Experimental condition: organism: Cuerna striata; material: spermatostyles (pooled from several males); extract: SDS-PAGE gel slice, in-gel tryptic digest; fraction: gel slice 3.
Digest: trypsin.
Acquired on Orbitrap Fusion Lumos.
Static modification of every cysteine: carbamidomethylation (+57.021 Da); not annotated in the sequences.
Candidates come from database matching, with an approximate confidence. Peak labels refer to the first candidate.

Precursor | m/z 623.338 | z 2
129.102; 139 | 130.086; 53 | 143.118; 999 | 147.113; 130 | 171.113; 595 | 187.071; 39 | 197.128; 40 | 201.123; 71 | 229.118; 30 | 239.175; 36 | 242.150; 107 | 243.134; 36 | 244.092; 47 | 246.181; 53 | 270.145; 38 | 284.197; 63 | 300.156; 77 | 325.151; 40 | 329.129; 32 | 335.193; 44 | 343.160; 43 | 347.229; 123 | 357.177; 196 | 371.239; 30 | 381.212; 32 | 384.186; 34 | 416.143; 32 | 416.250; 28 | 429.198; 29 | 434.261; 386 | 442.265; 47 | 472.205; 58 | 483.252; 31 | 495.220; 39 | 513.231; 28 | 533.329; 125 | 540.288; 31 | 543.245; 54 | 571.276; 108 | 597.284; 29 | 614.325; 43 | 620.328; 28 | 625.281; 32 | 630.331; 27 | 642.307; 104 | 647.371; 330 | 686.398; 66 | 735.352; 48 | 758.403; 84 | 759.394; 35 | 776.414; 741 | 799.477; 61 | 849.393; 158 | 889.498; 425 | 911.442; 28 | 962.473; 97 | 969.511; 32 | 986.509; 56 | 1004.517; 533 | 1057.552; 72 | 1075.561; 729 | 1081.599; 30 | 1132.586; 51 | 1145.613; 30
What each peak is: a2 (143.118) | y7 (776.414) | y10 (1075.561) | b2 (171.113) | y9 (1004.517) | y8 (889.498) | y4 (434.261) | y6 (647.371) | b4 (357.177) | y1-H2O (129.102) | y1 (147.113) | y5 (533.329) | y3 (347.229) | b3 (242.150) | y7-H2O (758.403) | internal IAD (300.156) | y10-H2O (1057.552) | internal TV (201.123) | internal DIEN (472.205) | y9-H2O (986.509) | y1-NH3 (130.086) | y2 (246.181) | internal EN (244.092) | internal ENV (343.160) | internal ENV-H2O (325.151) | internal AD (187.071) | internal IE (243.134) | y7-NH3 (759.394) | internal DI (229.118) | internal ADIE (429.198) | y4-H2O (416.250)
Best hit: GIADIENVSTVK
Confidence: high, 99%
PTMs: none
Formula: C53H92N14O20
Bond coverage: 10 of 11
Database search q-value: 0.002
Protein: Alpha-1,4 glucan phosphorylase (g.41785, A0A1B6EN98)